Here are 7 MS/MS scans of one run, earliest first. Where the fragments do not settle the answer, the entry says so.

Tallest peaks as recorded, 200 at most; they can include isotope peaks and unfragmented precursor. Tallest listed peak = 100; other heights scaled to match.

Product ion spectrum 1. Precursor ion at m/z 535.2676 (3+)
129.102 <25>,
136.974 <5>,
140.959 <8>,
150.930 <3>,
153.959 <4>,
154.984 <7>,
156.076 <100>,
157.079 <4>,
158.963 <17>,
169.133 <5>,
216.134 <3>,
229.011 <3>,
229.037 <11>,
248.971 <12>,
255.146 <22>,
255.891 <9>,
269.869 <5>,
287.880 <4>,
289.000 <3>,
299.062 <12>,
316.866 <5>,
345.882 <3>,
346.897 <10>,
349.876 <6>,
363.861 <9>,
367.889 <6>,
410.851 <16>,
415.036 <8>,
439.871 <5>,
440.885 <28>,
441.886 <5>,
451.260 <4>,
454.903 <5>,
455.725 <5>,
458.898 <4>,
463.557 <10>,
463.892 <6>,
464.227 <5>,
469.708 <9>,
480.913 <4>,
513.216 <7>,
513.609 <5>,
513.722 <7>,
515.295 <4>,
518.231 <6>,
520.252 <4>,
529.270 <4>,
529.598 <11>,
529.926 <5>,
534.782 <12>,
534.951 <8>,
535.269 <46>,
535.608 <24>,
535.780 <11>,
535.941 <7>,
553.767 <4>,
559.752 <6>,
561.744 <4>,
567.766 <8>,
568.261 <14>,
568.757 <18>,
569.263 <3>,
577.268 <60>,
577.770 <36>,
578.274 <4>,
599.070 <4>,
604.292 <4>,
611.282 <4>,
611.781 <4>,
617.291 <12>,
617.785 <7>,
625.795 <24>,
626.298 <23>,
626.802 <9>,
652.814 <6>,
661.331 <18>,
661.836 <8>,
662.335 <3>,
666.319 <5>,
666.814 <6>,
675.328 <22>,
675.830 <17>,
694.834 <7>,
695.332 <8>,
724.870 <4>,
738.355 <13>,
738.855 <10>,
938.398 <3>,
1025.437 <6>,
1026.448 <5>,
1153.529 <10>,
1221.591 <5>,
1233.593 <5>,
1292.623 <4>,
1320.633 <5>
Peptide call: KSHGRTQDENPVVH
How sure: firm
PTMs: none
Elemental formula: C66H106N24O23
Monoisotopic mass: 1602.7863 Da
Taxon: Homo sapiens
Matched peaks:
| m/z | ion |
|---|---|
| 156.076 | y1+ |
| 577.268 | b10++ |
| 535.269 | p+++ |
| 577.770 | b10++ iso1 |
| 535.608 | p+++ iso1 |
| 625.795 | b11++ |
| 626.298 | b11++ iso1 |
| 255.146 | y2+ |
| 675.328 | b12++ |
| 568.757 | b10-NH3++ |
| 675.830 | b12++ iso1 |
| 568.261 | b10-H2O++ |
| 738.355 | y13++ |
| 617.291 | b11-NH3++ |
| 529.598 | p-NH3+++ |
| 463.557 | y12+++ |
| 1153.529 | b10+ |
| 738.855 | y13++ iso1 |
| 626.802 | b11++ iso2 |
| 695.332 | y12++ iso1 |
| 694.834 | y12++ |
| 617.785 | y11-NH3++ |
| 535.941 | p+++ iso2 |
| 666.814 | b12-NH3++ |
| 463.892 | y12+++ iso1 |
| 1233.593 | y11-H2O+ |
| 455.725 | b8++ |
| 464.227 | y12+++ iso2 |
| 666.319 | b12-H2O++ |
| 529.270 | p-H2O+++ |
| 724.870 | b13++ |
| 520.252 | b9++ |
| 578.274 | b10++ iso2 |
| 451.260 | y4+ |
| 157.079 | y1+ iso1 |
| 569.263 | b10-NH3++ iso1 |
| 216.134 | b2+ |

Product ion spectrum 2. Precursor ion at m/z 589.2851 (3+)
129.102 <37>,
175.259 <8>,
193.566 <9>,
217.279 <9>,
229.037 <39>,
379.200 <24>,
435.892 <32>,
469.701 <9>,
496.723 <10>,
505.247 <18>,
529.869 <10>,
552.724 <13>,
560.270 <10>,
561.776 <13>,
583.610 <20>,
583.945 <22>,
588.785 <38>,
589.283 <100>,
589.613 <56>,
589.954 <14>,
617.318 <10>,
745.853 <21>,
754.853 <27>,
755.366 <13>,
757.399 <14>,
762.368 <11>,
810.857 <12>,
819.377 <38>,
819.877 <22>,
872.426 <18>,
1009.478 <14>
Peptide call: KEEQELHDIH(cam)STRS
How sure: speculative
Matched peaks:
| m/z | ion |
|---|---|
| 819.377 | y13++ |
| 754.853 | y12++ |
| 379.200 | y6++ |
| 583.945 | p-NH3+++ iso1 |
| 819.877 | y13++ iso1 |
| 745.853 | y12-H2O++ |
| 583.610 | p-NH3+++ |
| 872.426 | y7+ |
| 505.247 | y8++ |
| 1009.478 | b8+ |
| 757.399 | y6+ |
| 561.776 | b9++ |
| 810.857 | y13-NH3++ |
| 496.723 | b8-NH3++ |

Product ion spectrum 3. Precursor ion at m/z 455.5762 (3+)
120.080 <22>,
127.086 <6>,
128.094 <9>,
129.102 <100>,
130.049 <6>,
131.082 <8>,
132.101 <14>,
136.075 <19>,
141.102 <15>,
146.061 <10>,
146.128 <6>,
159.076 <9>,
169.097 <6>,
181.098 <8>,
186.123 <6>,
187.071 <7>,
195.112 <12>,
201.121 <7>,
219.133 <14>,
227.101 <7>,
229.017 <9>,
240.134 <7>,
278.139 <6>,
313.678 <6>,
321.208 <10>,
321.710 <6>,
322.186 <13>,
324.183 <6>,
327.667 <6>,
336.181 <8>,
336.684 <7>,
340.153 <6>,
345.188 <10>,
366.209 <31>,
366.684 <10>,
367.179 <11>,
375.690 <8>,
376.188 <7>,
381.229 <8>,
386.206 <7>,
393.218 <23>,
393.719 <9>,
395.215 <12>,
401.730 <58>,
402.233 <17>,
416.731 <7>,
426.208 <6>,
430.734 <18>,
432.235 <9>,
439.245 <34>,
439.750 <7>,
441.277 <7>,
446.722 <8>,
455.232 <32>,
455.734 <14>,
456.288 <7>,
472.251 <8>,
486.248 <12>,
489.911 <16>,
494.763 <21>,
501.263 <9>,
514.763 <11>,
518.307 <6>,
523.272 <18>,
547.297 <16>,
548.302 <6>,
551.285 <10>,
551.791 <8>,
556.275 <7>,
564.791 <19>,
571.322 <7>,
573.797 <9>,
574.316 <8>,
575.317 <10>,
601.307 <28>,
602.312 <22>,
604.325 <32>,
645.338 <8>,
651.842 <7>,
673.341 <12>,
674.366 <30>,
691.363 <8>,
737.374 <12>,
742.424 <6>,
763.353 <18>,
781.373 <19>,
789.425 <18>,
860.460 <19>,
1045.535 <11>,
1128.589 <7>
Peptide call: KGFK(cam)GVDAQGTLS
How sure: tentative
Could also be: KGFKGVD(cam)AQGTLS (speculative)
The fragments leave the site open.
Matched peaks (top candidate):
| m/z | ion |
|---|---|
| 120.080 | Imm-F |
| 494.763 | b9++ |
| 564.791 | b11-H2O++ |
| 860.460 | b8+ |
| 430.734 | b8++ |
| 523.272 | b10++ |
| 789.425 | b7+ |
| 219.133 | y2+ |
| 486.248 | b9-NH3++ |
| 395.215 | b7++ |
| 1045.535 | b10+ |
| 514.763 | b10-NH3++ |
| 573.797 | b11++ |
| 386.206 | b7-H2O++ |
| 201.121 | y2-H2O+ |
| 186.123 | b2+ |
| 169.097 | b2-NH3+ |
| 518.307 | b4+ |

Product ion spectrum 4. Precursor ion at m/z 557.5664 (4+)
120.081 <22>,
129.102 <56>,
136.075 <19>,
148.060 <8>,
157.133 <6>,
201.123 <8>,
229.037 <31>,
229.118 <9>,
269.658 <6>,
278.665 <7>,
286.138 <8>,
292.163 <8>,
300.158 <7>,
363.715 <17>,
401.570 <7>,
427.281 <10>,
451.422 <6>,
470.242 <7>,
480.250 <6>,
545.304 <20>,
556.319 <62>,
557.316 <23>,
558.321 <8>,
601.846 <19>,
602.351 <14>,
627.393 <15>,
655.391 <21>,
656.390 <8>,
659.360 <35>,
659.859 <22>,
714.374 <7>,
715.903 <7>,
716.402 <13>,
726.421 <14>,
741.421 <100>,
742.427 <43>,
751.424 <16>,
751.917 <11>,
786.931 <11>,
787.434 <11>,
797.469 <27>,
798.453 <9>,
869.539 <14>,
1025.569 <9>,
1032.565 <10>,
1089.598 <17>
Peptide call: RIASQVAALDLGYKPGVEAIR
How sure: good
PTMs: none
Elemental formula: C99H167N29O29
Monoisotopic mass: 2226.2485 Da
Taxon: Homo sapiens
Matched peaks:
| m/z | ion |
|---|---|
| 741.421 | y7+ |
| 742.427 | y7+ iso1 |
| 659.360 | y12++ |
| 797.469 | b8+ |
| 659.859 | y12++ iso1 |
| 655.391 | b6+ |
| 545.304 | y10++ |
| 136.075 | Imm-Y |
| 601.846 | y11++ |
| 363.715 | b7++ |
| 1089.598 | y10+ |
| 751.424 | y14++ |
| 627.393 | a6+ |
| 726.421 | b7+ |
| 602.351 | y11++ iso1 |
| 716.402 | y13++ iso1 |
| 787.434 | y15++ iso1 |
| 786.931 | y15++ |
| 1032.565 | y9+ |
| 1025.569 | b10+ |
| 229.118 | internal LD |
| 201.123 | internal LD-CO |
| 286.138 | internal DLG |
| 656.390 | b6+ iso1 |
| 292.163 | internal YK |
| 715.903 | y13++ |
| 278.665 | b5++ |
| 401.570 | y11+++ |
| 269.658 | b5-H2O++ |

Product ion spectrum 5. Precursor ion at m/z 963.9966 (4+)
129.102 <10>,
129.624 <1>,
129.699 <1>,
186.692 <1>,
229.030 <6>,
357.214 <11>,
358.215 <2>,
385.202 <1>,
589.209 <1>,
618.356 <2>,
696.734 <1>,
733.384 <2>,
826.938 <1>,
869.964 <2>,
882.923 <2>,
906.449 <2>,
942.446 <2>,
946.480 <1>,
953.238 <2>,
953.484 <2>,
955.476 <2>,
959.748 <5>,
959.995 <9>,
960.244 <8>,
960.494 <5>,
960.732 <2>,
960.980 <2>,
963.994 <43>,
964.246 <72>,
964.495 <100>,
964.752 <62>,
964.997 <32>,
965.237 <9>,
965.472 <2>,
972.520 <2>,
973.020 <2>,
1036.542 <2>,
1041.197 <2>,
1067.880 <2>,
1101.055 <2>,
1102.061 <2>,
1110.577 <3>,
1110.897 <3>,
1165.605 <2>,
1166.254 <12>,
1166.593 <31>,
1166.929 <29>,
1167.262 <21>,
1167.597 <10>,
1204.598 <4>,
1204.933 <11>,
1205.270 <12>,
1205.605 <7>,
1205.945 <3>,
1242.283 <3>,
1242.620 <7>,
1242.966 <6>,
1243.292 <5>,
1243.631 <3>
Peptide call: KLDPAQSASRENLLEEQGSIALRQEQIDN(deam)QTRIT
How sure: good
PTMs: deamidation on N29
Elemental formula: C160H270N50O60
Monoisotopic mass: 3851.9613 Da
Taxon: Homo sapiens
Matched peaks:
| m/z | ion |
|---|---|
| 964.495 | p++++ iso2 |
| 964.246 | p++++ iso1 |
| 964.752 | p++++ iso3 |
| 963.994 | p++++ |
| 1166.593 | b11-NH3+ |
| 1166.254 | y31+++ |
| 1205.270 | y32+++ iso2 |
| 357.214 | b3+ |
| 1204.933 | y32+++ iso1 |
| 1167.597 | b11-NH3+ iso1 |
| 959.995 | p-NH3++++ iso1 |
| 960.244 | p-NH3++++ iso2 |
| 1242.620 | y33+++ iso1 |
| 1205.605 | y32+++ iso3 |
| 960.494 | p-NH3++++ iso3 |
| 959.748 | p-NH3++++ |
| 1204.598 | y32+++ |
| 1242.283 | y33+++ |
| 1110.577 | b21-H2O++ |
| 973.020 | y17++ iso1 |
| 733.384 | y6+ |
| 972.520 | y17++ |
| 1165.605 | y20++ |
| 1101.055 | y19++ |
| 955.476 | b17++ |
| 1036.542 | y18++ |
| 618.356 | y5+ |
| 358.215 | b3+ iso1 |
| 946.480 | b17-H2O++ |
| 826.938 | b15++ |

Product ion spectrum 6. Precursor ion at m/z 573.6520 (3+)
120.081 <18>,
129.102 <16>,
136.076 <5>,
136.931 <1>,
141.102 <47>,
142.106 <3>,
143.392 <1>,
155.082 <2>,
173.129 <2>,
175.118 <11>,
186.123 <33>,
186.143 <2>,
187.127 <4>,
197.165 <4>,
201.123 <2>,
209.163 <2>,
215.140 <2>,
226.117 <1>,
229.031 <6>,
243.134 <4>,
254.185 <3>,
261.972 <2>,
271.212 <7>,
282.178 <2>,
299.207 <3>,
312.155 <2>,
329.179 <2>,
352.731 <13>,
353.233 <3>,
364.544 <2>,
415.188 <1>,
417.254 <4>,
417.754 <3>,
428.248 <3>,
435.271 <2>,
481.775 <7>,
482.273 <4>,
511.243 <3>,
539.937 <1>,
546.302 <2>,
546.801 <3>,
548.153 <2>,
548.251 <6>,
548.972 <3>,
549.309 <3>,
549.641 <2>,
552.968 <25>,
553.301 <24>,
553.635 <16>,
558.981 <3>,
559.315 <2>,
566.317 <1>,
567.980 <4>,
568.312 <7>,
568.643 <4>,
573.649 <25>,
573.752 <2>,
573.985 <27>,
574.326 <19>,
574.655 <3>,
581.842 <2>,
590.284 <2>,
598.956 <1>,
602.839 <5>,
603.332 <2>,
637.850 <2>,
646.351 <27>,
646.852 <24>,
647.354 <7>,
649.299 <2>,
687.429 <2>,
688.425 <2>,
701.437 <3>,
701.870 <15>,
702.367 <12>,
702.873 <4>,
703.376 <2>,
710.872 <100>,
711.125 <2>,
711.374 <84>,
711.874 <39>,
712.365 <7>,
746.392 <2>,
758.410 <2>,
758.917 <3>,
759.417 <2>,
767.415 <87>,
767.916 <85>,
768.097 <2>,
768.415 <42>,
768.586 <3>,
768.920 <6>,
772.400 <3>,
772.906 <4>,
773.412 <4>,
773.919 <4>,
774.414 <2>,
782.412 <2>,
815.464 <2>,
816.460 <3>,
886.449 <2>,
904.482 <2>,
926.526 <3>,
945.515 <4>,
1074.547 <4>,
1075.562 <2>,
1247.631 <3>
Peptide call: K(cam)IESLEEEIRFLR
How sure: fair
Could also be: (cam)-KIESLEEEIRFLR (speculative)
The fragments leave the site open.
Taxon: Homo sapiens
Matched peaks (top candidate):
| m/z | ion |
|---|---|
| 710.872 | y11++ |
| 767.415 | y12++ |
| 767.916 | y12++ iso1 |
| 711.374 | y11++ iso1 |
| 141.102 | b2-H2O++ |
| 768.415 | y12++ iso2 |
| 711.874 | y11++ iso2 |
| 646.351 | y10++ |
| 573.985 | p+++ iso1 |
| 573.649 | p+++ |
| 646.852 | y10++ iso1 |
| 120.081 | Imm-F |
| 701.870 | y11-H2O++ |
| 352.731 | y5++ |
| 702.367 | y11-H2O++ iso1 |
| 175.118 | y1+ |
| 481.775 | y7++ |
| 647.354 | y10++ iso2 |
| 271.212 | a2+ |
| 568.312 | p-NH3+++ iso1 |
| 768.920 | y12++ iso3 |
| 602.839 | y9++ |
| 568.643 | p-NH3+++ iso2 |
| 567.980 | p-NH3+++ |
| 1074.547 | y8-NH3+ |
| 702.873 | y11-H2O++ iso2 |
| 945.515 | y7-NH3+ |
| 417.254 | y6++ |
| 482.273 | y7++ iso1 |
| 243.134 | internal IE |
| 353.233 | y5++ iso1 |
| 758.917 | y12-H2O++ iso1 |
| 546.801 | y8++ iso1 |
| 417.754 | y6++ iso1 |
| 299.207 | b2+ |
| 428.248 | b3+ |
| 546.302 | y8++ |
| 758.410 | y12-H2O++ |
| 173.129 | internal SL-CO |
| 687.429 | y5-NH3+ |
| 703.376 | y11-H2O++ iso3 |
| 886.449 | b7+ |
| 435.271 | y3+ |
| 282.178 | b2-NH3+ |
| 215.140 | internal IE-CO |
| 759.417 | y12-H2O++ iso2 |
| 201.123 | internal SL |

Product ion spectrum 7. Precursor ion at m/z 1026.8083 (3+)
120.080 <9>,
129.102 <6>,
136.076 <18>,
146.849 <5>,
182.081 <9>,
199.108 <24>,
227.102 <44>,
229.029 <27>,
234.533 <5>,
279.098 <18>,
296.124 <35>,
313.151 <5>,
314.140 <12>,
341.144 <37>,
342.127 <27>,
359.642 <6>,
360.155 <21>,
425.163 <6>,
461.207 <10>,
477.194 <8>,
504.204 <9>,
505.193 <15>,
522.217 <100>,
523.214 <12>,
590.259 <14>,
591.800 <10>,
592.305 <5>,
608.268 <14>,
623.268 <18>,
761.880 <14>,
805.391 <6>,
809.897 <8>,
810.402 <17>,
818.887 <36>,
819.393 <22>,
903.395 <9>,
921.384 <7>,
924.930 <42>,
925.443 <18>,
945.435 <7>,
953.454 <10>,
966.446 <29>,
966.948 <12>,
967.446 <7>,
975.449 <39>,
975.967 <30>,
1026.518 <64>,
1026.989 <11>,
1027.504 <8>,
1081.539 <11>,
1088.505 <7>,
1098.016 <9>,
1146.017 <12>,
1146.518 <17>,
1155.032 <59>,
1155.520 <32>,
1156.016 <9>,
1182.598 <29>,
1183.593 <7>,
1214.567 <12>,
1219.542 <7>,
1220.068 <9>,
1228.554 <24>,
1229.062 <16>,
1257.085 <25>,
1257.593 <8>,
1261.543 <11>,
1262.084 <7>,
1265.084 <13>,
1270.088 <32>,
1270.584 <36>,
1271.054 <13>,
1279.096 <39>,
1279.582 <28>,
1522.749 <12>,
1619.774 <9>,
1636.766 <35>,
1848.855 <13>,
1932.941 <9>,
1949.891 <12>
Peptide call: GAGGALFVHRDTPENNPDTPFDFTPENY
How sure: good
PTMs: none
Elemental formula: C137H192N36O46
Monoisotopic mass: 3077.3791 Da
Taxon: Homo sapiens
Matched peaks:
| m/z | ion |
|---|---|
| 522.217 | y4+ |
| 1155.032 | b22++ |
| 227.102 | internal PE |
| 924.930 | b18++ |
| 975.449 | b19++ |
| 1279.096 | b24++ |
| 341.144 | internal PEN |
| 818.887 | b16++ |
| 1270.584 | b24-H2O++ iso1 |
| 296.124 | y2+ |
| 1636.766 | b16+ |
| 1270.088 | b24-H2O++ |
| 1182.598 | b12+ |
| 966.446 | b19-H2O++ |
| 1228.554 | b23++ |
| 199.108 | internal TP |
| 819.393 | b16++ iso1 |
| 360.155 | internal PFD |
| 136.076 | Imm-Y |
| 279.098 | y2-NH3+ |
| 623.268 | y5+ |
| 1146.518 | b22-H2O++ iso1 |
| 1229.062 | b23++ iso1 |
| 505.193 | y4-NH3+ |
| 608.268 | internal PFDFT |
| 761.880 | b15++ |
| 1848.855 | b18+ |
| 1146.017 | b22-H2O++ |
| 1949.891 | b19+ |
| 1522.749 | b15+ |
| 966.948 | b19-H2O++ iso1 |
| 314.140 | b5+ |
| 1081.539 | b11+ |
| 591.800 | b12++ |
| 504.204 | y4-H2O+ |
| 1220.068 | b23-NH3++ |
| 182.081 | y1+ |
| 120.080 | Imm-F |
| 1619.774 | b16-NH3+ |
| 809.897 | b16-H2O++ |
| 1219.542 | b23-H2O++ |
| 967.446 | b19-H2O++ iso2 |
| 1183.593 | b12+ iso1 |
| 1088.505 | b21-H2O++ |
| 425.163 | y3+ |
| 592.305 | b12++ iso1 |

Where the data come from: Sample organism: Homo sapiens. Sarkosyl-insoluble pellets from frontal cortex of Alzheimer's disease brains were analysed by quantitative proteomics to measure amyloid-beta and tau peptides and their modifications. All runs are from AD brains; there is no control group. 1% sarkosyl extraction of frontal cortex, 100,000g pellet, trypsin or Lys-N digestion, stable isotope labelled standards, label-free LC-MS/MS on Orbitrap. Experimental condition: material: frontal cortex; clinical group: Alzheimer's disease. The peptides result from digestion with Lys-N. MS instrument: Orbitrap Eclipse | fragmentation: HCD.